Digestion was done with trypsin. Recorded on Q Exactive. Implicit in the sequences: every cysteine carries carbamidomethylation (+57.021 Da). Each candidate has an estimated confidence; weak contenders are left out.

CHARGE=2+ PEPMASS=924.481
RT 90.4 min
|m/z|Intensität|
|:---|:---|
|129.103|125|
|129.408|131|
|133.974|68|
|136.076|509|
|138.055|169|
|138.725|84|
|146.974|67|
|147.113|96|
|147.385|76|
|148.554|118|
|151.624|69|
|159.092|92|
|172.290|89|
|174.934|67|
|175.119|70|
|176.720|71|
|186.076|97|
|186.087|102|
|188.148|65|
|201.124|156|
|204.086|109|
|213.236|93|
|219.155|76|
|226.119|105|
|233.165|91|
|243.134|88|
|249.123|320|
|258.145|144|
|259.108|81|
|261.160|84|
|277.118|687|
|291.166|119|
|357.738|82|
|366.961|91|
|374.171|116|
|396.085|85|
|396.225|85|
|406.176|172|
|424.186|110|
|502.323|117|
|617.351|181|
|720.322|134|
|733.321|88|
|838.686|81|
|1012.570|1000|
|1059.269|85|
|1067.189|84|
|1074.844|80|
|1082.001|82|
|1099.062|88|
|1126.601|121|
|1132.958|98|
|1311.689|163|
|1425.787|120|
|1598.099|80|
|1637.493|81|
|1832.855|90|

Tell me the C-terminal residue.
K (lysine).

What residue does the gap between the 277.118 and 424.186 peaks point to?
Gap of 147.068 observed, consistent with residue mass 147.068 for phenylalanine (F).

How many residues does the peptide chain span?
16 residues in total.

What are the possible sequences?
* EFFLNANPQAVDLLEK (99%)

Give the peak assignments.
129.103 [y1-H2O+], 147.113 [y1+], 186.087 [NA internal], 226.119 [PQ internal], 233.165 [FL-CO internal], 243.134 [LE internal], 249.123 [a2+], 258.145 [y2-H2O+], 259.108 [b2-H2O+], 261.160 [FL internal], 277.118 [b2+], 396.225 [PQAV internal], 406.176 [b3-H2O+], 424.186 [b3+], 502.323 [y4+], 617.351 [y5+], 1012.570 [y9+], 1126.601 [y10+], 1311.689 [y12+]

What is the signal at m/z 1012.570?
m/z 1012.570 corresponds to y9+, i.e. the last 9 residues (PQAVDLLEK), charge 1+.

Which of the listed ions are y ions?
y1, y4, y5, y9, y10 and y12.

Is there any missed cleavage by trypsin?
None were missed.